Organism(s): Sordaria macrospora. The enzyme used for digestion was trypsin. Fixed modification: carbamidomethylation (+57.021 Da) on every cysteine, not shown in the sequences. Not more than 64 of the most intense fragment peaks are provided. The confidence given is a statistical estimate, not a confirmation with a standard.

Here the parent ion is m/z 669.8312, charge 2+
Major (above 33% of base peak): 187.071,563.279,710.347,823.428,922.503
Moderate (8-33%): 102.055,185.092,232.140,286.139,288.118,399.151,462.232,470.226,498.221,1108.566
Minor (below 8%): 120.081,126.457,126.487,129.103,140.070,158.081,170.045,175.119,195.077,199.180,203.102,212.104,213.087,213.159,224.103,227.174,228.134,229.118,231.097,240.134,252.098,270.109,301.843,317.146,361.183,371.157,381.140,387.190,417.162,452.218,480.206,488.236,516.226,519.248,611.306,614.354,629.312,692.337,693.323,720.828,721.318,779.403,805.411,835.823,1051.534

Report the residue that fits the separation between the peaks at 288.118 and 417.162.
The gap amounts to 129.044; the matching residue is glutamate (E) at residue mass 129.043.

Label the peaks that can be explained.
175.119: y1 +R, 232.140: y2 +G, 361.183: y3 +E, 462.232: y4 +T, 563.279: y5 +T, 710.347: y6 +F, 823.428: y7 +L, 922.503: y8 +V, 1051.534: y9 +E, 1108.566: y10 +G, 231.097: b2 +ET, 288.118: b3 +G, 417.162: b4 +E, 516.226: b5 +V, 629.312: b6 +L, 692.337: y6-H2O, 693.323: y6-NH3, 805.411: y7-H2O, 213.087: b2-H2O, 270.109: b3-H2O, 399.151: b4-H2O, 498.221: b5-H2O, 611.306: b6-H2O, 102.055: a1, 203.102: a2, 488.236: a5, 187.071: internal GE, 213.159: internal VL, 229.118: internal EV, 286.139: internal GEV, 387.190: internal TGEV, 120.081: F immonium

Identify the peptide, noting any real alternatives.
ETGEVLFTTEGR - 0.99